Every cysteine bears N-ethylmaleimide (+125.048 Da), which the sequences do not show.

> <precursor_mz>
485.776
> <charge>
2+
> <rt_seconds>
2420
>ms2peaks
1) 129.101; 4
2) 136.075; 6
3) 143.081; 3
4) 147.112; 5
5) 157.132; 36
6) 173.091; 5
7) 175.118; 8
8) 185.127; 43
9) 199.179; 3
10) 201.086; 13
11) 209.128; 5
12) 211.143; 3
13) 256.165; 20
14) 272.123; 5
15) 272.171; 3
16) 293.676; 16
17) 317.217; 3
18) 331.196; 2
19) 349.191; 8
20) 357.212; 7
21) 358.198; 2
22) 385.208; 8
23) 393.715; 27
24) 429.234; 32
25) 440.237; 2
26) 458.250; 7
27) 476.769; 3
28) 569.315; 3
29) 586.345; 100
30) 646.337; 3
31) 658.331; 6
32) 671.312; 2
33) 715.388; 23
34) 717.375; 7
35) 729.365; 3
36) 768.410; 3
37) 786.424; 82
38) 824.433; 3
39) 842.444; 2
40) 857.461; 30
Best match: LAAEPWRK (0.99)
PTMs: none | Elemental formula: C45H71N13O11 | Monoisotopic mass: 969.5396 Da | Measured neutral mass: 969.537 Da | Termini: one end was not made by the enzyme | Residues the ladder does not order: P5-R7
Labelled peaks:
* 129.101 = y1-H2O
* 143.081 = int. AA
* 147.112 = y1
* 157.132 = a2
* 173.091 = int. AE-CO
* 185.127 = b2
* 201.086 = int. AE
* 256.165 = b3
* 272.123 = int. AAE
* 293.676 = y4 2+
* 349.191 = y5-H2O 2+
* 357.212 = a4
* 358.198 = y5 2+
* 385.208 = b4
* 393.715 = y6 2+
* 429.234 = y7 2+
* 440.237 = int. PWR
* 476.769 = p-H2O 2+
* 569.315 = y4-NH3
* 586.345 = y4
* 715.388 = y5
* 768.410 = y6-H2O
* 786.424 = y6
* 824.433 = b7
* 857.461 = y7

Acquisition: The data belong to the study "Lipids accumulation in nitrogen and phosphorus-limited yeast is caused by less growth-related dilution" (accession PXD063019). Organisms in this study: Yarrowia lipolytica and Rhodotorula toruloides. Experimental condition: strain: IFO0880; material: cells; method: label-free data-dependent acquisition, Orbitrap Fusion Lumos. The peptides result from digestion with trypsin. Fragment ions were generated by HCD.